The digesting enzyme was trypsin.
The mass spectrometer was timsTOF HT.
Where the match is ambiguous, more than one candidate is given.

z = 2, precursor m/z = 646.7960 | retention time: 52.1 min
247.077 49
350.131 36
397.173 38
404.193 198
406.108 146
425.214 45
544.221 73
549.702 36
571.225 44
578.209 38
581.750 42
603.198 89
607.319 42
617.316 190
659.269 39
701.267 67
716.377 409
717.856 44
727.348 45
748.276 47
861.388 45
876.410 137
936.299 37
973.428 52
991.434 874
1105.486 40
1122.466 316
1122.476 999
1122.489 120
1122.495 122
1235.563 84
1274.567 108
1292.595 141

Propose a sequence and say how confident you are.
#1 GIMN[+0.9840]C[+57.0215]VNVC[+57.0215]PK [99%]

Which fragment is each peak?
ion	m/z
y_3	404.19
y_5	617.32
y_6	716.38
y_7	876.41
y_8	991.43
y_9	1122.48
y_10	1235.56
MN[+0.9840] internal	247.08

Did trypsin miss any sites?
None were missed.